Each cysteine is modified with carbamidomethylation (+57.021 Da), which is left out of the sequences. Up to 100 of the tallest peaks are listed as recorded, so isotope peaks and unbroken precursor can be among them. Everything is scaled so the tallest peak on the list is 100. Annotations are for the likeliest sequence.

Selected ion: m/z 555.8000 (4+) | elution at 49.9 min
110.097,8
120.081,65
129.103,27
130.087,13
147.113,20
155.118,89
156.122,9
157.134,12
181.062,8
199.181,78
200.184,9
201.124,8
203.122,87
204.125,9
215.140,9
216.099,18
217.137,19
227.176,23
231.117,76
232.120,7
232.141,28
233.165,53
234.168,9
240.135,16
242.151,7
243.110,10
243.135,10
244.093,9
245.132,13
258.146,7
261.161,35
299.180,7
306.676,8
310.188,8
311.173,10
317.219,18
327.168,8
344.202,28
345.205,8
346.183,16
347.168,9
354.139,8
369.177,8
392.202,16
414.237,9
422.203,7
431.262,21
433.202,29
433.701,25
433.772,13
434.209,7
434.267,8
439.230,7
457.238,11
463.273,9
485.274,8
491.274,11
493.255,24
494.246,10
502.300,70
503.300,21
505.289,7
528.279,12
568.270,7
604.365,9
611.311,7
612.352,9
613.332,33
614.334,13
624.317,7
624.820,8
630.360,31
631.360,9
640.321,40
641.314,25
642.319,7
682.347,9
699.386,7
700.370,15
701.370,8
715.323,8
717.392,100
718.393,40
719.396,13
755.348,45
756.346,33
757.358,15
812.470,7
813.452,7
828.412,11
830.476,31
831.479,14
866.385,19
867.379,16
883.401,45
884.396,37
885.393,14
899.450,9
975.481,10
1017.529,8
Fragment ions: 147.113 (y1), 317.219 (y3), 431.262 (y4), 502.300 (y5), 630.360 (y6), 717.392 (y7), 830.476 (y8), 231.117 (b2), 344.202 (b3), 491.274 (b4), 624.317 (b10 2+), 129.103 (y1-H2O), 130.087 (y1-NH3), 414.237 (y4-NH3), 485.274 (y5-NH3), 613.332 (y6-NH3), 699.386 (y7-H2O), 700.370 (y7-NH3), 812.470 (y8-H2O), 813.452 (y8-NH3), 203.122 (a2), 463.273 (a4), 243.110 (int. ANG), 392.202 (int. MLF), 457.238 (int. KEQA), 505.289 (int. MLFL), 120.081 (F immonium), 204.125 (a2 M+1), 232.120 (b2 M+1), 345.205 (b3 M+1), 503.300 (y5 M+1), 614.334 (y6-NH3 M+1), 624.820 (b10 2+ M+1), 631.360 (y6 M+1), 701.370 (y7-NH3 M+1), 718.393 (y7 M+1), 719.396 (y7 M+2), 831.479 (y8 M+1)
ID: VMLFLEEKEQAALSQANGIK isolated at M+1 [high, 90%]
Explained intensity: 45%; Bond coverage: 11 of 19; Observed mass: 2219.171 Da (M+1 peak)

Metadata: Sample source (organism): Homo sapiens. Which fragmentation method? HCD.